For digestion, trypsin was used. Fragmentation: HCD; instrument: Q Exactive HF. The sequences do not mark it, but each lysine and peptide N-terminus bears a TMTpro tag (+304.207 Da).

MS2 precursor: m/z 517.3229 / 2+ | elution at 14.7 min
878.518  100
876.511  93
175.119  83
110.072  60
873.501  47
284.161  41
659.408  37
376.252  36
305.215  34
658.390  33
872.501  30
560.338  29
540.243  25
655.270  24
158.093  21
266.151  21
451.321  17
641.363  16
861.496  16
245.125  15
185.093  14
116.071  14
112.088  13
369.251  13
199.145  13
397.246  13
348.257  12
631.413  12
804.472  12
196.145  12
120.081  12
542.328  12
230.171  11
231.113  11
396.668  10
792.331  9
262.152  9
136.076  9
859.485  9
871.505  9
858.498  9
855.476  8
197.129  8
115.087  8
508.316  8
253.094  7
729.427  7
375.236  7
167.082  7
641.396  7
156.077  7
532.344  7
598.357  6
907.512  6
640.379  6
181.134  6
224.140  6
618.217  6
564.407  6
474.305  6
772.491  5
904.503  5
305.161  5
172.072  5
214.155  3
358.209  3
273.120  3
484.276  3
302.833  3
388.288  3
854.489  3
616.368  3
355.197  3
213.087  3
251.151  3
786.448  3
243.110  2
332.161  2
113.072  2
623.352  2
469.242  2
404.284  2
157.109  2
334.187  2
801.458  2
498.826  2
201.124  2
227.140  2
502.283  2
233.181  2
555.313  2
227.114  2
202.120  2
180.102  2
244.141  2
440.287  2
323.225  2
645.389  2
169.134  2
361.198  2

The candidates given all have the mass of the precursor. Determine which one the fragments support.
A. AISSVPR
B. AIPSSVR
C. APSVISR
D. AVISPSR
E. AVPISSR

The answer is C.

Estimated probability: 95%
Peak annotations: 175.119 y1 +R | 262.152 y2 +S | 375.236 y3 +I | 474.305 y4 +V | 658.390 y6 +PS | 376.252 b1 +A | 560.338 b3 +PS | 659.408 b4 +V | 772.491 b5 +I | 157.109 y1-H2O | 158.093 y1-NH3 | 244.141 y2-H2O | 245.125 y2-NH3 | 358.209 y3-NH3 | 640.379 y6-H2O | 641.363 y6-NH3 | 542.328 b3-H2O | 641.396 b4-H2O | 348.257 a1 | 532.344 a3 | 631.413 a4 | 508.316 parent-H2O++ | 266.151 int PSV-H2O | 284.161 int PSV | 397.246 int PSVI | 484.276 int PSVIS | 112.088 imm R-NH3 | 305.215 cleaved tag